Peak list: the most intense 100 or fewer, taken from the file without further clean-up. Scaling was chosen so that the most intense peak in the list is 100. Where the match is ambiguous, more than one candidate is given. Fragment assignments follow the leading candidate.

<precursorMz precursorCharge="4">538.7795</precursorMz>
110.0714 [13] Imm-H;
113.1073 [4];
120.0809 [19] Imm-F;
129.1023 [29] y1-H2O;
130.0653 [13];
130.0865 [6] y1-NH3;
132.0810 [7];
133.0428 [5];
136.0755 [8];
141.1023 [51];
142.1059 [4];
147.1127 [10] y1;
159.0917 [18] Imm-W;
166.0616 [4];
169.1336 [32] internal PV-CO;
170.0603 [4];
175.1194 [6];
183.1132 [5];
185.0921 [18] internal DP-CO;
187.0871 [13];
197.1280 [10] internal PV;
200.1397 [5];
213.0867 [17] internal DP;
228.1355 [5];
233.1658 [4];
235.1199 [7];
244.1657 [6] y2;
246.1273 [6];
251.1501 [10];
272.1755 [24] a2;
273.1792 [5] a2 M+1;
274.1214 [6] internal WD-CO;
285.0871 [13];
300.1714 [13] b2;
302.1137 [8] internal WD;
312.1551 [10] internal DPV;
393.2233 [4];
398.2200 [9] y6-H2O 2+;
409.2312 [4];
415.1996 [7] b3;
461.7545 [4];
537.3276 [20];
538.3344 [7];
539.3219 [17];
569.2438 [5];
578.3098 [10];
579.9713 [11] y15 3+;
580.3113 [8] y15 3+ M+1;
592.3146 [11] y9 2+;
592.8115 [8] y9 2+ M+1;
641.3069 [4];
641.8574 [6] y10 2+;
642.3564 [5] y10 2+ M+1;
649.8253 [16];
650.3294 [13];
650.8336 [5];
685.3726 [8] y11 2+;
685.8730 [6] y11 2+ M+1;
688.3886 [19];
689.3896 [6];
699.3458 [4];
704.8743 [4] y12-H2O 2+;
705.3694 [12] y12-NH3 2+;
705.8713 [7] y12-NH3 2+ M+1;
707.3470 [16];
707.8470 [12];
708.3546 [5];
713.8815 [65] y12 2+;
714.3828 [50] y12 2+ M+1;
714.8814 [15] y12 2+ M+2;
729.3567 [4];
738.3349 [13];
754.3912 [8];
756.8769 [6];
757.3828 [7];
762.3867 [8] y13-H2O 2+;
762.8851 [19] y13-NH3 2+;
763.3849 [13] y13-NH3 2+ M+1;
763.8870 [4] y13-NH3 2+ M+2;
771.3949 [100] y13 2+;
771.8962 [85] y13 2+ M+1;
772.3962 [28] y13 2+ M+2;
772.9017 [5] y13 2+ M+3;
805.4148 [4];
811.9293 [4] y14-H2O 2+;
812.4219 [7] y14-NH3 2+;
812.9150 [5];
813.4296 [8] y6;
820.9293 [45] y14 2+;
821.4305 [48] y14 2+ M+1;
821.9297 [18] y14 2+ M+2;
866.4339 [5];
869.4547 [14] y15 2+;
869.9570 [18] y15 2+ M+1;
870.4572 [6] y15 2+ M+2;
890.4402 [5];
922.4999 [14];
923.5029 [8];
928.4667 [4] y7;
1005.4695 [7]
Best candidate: LWDPVDGSVVRDFEHRPK
Match probability: 99%
Other possibilities: none
Elemental formula: C97H146N28O28
Precursor error: +1.3 ppm
Intensity explained: 68%
Measured neutral mass: 2151.089 Da

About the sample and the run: Sample conditions: run type: standard. Which fragmentation method? HCD. No biological sample was used; the peptides were synthesised.